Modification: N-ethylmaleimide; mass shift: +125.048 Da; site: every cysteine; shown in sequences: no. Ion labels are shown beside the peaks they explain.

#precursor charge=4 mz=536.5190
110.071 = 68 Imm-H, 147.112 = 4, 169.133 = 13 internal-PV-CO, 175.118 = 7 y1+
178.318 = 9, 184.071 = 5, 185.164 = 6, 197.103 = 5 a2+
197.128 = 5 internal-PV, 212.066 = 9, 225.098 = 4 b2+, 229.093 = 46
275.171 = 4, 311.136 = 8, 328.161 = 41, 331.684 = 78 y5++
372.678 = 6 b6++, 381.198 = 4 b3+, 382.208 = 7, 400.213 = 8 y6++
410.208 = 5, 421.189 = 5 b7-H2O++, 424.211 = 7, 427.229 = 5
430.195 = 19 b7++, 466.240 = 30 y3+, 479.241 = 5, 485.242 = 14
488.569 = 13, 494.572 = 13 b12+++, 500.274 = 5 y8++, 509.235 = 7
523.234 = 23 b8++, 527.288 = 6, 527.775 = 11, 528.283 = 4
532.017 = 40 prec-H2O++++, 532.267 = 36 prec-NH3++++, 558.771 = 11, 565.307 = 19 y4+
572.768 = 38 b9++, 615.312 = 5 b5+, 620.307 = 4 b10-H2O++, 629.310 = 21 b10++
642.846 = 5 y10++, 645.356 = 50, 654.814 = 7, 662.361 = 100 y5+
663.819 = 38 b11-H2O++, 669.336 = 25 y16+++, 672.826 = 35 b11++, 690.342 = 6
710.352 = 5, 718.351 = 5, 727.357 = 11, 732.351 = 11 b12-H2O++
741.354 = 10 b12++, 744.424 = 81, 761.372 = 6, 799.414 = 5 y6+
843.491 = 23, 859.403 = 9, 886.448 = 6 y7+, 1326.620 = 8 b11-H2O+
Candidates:
1. HSRPHEDWVLSHPVYQR (0.99)
Molecular formula: C96H139N31O26; Precursor error: -1.8 ppm; Matched intensity: 62%; Backbone bonds with an ion: 14 of 16
Apparently also in the isolation window: NNVVGEALQK [z=2] - 147.112 -> y1+ | 229.093 -> b2+ | 275.171 -> y2+ | 328.161 -> b3+ | 427.229 -> b4+ | 645.356 -> y6+ | 744.424 -> y7+ | 843.491 -> y8+

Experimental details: Species listed for the study: Yarrowia lipolytica and Rhodotorula toruloides. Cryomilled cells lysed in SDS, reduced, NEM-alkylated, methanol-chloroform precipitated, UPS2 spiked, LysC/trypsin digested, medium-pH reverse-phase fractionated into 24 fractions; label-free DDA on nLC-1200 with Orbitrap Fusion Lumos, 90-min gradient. Proteins were cut into peptides with trypsin. Fragmentation technique: HCD.